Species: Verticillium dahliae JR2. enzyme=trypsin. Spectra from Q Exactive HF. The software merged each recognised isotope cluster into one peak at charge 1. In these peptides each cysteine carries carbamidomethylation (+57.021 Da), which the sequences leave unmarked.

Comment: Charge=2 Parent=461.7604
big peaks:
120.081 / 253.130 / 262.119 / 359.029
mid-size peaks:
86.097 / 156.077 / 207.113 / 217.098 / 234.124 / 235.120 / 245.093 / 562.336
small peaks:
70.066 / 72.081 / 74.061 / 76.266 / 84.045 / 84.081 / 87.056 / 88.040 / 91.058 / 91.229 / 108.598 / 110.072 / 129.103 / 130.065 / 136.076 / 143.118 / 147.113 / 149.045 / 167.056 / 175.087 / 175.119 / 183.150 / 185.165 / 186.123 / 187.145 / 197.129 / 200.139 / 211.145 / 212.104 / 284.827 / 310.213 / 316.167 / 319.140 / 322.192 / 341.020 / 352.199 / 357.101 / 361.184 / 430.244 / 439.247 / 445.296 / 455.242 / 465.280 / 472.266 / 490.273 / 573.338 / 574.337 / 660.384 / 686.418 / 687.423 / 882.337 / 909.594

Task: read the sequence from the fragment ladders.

Charge 2+ and m/z 461.7604 put the neutral mass of the precursor at 921.506 Da.

Reading the y ions from the C-terminus, with water plus a proton (19.018) as the start:
y1 156.077: +137.059 = H
y2 253.130: +97.053 = P
y3 352.199: +99.069 = V
y4 465.280: +113.081 = L/I
y5 562.336: +97.056 = P
Final y -> MH+: 360.18 = an open gap

b series, read from the N-terminus, starting from a proton (1.007):
b2 262.119: +261.112 = maybe F + N; order not shown
b3 361.184: +99.065 = V

Putting the steps together: {261.112}VPLVPH. This is not a full sequence. I and L are not distinguished.

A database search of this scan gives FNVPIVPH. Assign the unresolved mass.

- FN: calculated 261.111, observed 261.112
The whole peptide comes to 921.507 Da, against 921.506 measured.

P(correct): 99%
Peak assignments:
156.077,y1
253.130,y2
352.199,y3
465.280,y4
562.336,y5
262.119,b2
361.184,b3
235.120,y2-H2O
245.093,b2-NH3
234.124,a2
183.150,PI-CO internal
197.129,VP internal
211.145,PI internal
310.213,VPI internal
70.066,immonium P
72.081,immonium V
86.097,immonium L/I
87.056,immonium N
110.072,immonium H
120.081,immonium F